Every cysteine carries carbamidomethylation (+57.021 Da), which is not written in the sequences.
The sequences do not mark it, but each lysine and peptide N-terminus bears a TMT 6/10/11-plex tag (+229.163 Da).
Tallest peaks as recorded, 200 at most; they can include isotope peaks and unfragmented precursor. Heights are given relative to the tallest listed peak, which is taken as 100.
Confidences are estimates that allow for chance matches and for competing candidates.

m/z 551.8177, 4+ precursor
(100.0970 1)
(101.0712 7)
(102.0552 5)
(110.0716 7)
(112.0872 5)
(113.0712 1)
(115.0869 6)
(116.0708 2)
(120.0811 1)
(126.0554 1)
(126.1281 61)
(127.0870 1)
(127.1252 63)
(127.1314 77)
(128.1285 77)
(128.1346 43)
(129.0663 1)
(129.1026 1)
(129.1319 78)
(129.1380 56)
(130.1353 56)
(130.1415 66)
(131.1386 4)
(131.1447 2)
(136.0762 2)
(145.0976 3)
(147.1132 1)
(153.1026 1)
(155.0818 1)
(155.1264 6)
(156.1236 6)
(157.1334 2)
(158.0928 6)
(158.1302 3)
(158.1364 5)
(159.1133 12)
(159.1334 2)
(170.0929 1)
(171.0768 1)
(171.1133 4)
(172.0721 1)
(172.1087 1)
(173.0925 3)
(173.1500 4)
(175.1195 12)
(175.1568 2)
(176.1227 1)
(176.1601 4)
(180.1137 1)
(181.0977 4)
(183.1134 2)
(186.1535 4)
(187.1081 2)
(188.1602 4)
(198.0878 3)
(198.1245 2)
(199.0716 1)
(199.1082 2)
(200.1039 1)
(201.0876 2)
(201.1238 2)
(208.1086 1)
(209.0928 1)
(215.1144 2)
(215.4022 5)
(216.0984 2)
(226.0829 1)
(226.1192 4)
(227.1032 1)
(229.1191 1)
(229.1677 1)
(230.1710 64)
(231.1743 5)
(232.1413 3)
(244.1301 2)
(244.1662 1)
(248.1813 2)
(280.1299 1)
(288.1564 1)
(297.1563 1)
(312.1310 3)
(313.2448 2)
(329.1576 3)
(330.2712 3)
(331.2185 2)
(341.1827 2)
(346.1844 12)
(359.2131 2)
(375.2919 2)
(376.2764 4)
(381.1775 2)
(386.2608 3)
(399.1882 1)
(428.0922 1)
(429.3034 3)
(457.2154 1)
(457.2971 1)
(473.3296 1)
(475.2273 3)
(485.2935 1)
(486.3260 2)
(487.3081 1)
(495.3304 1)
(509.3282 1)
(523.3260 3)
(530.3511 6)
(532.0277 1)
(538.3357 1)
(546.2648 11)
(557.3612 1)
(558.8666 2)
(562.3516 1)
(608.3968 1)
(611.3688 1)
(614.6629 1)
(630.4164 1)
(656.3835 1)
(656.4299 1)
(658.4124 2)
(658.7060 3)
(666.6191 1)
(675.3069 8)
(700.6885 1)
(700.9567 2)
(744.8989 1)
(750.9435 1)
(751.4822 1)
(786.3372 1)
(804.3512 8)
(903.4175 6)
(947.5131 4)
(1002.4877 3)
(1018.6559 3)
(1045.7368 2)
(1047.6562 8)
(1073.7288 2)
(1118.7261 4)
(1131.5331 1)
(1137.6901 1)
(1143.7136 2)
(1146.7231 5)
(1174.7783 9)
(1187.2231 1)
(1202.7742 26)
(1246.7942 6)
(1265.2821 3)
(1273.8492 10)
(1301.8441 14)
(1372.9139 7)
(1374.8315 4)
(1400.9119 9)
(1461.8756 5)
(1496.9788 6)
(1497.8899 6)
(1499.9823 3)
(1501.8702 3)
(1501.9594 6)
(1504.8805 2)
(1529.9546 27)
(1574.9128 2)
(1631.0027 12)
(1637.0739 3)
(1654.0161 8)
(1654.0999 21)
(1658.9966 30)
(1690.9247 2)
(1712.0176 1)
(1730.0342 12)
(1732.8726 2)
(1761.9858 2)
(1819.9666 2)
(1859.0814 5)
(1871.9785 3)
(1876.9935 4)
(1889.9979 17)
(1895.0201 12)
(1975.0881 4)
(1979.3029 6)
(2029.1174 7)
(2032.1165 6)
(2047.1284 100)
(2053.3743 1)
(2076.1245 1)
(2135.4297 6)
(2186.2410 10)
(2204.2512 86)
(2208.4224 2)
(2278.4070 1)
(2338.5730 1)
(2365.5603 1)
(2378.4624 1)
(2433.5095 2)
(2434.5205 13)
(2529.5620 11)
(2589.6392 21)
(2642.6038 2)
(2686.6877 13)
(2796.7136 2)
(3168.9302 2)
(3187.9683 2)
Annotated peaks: 102.0552 Imm-E | 112.0872 Imm-R-NH3 | 126.1281 reporter ion | 127.1252 reporter ion | 127.1314 reporter ion | 128.1285 reporter ion | 128.1346 reporter ion | 129.1319 reporter ion | 129.1380 reporter ion | 130.1353 reporter ion | 130.1415 reporter ion | 131.1386 reporter ion | 131.1447 reporter ion | 158.0928 y1-NH3 | 175.1195 y1 | 176.1227 y1 M+1 | 215.1144 y2-NH3 | 230.1710 intact tag | 231.1743 intact tag M+1 | 232.1413 y2 | 329.1576 y3-NH3 | 331.2185 a1 | 346.1844 y3 | 359.2131 b1 | 457.2154 y4-H2O | 475.2273 y4 | 546.2648 y5 | 675.3069 y6 | 700.9567 b6^2 | 744.8989 y11^2 | 786.3372 y7-H2O | 804.3512 y7 | 903.4175 y8 | 1002.4877 y9 | 1045.7368 a3 | 1073.7288 b3 | 1131.5331 y10 | 1174.7783 a4 | 1202.7742 b4 | 1273.8492 a5 | 1301.8441 b5 | 1372.9139 a6 | 1400.9119 b6 | 1501.9594 a7 | 1529.9546 b7 | 1631.0027 a8 | 1658.9966 b8 | 1712.0176 b9-H2O | 1730.0342 b9 | 1859.0814 b10 | 2204.2512 precursor
Rank 1: EKKEVVEEAENGR - 99%
Molecular formula: C86[13C]12H165N22[15N]3O31
Calculated monoisotopic mass: 2203.2417 Da
From protein: Prothymosin alpha (PTMA, P06454)
Measured neutral mass: 2203.242 Da

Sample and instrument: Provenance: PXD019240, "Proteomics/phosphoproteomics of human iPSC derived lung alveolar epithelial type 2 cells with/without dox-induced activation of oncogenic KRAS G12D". Species of origin: Homo sapiens. Conditions of this sample: strain: iPSC line with NKX2-1 GFP and SFTPC tdTomato reporters; material: iPSC-derived alveolar epithelial type 2 cells; genotype: doxycycline-inducible KRAS G12D in AAVS1; extract: whole proteome; tmt mix: doxycycline vs vehicle. Protease used: trypsin. The instrument used was Q Exactive HF-X. Fragment peaks have been charge-reduced to 1+ wherever their charge could be determined.